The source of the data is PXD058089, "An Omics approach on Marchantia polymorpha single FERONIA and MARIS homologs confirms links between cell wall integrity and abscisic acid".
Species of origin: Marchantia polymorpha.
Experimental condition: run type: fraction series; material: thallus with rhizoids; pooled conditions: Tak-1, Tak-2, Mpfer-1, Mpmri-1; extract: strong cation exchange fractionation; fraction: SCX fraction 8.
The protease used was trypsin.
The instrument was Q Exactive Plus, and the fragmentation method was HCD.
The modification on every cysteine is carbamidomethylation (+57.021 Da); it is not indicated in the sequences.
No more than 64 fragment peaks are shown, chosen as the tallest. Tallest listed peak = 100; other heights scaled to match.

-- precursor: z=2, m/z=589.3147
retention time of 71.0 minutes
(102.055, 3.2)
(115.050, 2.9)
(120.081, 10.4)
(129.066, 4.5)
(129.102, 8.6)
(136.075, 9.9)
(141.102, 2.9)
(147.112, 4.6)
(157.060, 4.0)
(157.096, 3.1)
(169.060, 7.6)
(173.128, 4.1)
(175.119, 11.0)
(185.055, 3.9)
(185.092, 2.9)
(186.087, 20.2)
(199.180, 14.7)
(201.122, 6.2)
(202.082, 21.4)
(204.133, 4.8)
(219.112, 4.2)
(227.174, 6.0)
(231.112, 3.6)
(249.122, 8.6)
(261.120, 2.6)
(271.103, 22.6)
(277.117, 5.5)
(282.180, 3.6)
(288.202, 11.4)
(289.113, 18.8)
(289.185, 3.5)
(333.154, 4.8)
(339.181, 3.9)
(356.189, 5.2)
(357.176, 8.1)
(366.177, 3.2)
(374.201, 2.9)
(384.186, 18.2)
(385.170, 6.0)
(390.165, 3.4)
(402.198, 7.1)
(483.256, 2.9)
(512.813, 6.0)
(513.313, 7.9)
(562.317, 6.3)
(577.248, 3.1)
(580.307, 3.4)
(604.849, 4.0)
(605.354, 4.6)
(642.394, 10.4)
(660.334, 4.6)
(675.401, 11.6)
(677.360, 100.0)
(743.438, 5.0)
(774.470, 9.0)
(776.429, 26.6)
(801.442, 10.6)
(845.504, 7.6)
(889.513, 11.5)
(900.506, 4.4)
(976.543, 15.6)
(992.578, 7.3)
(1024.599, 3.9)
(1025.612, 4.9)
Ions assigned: 102.055 (imm(E)), 136.075 (imm(Y)), 173.128 (int(SL-CO)), 175.119 (y(1)), 185.055 (b(2)-NH3), 201.122 (int(SL)), 202.082 (b(2)), 261.120 (a(3)), 271.103 (b(3)-H2O), 288.202 (y(2)), 289.113 (b(3)), 339.181 (y(5)²⁺), 374.201 (a(4)), 384.186 (b(4)-H2O), 385.170 (b(4)-NH3), 390.165 (int(PYE)), 402.198 (b(4)), 483.256 (b(5)-H2O), 580.307 (y(4)), 660.334 (y(5)-NH3), 677.360 (y(5)), 776.429 (y(6)), 889.513 (y(7)), 976.543 (y(8))
Hits:
* SNSLVPYELR, high
Monoisotopic mass: 1176.6139 Da
Precursor mass error: +0.8 ppm
Explained intensity: 56%
Backbone bonds with an ion: 7 of 9
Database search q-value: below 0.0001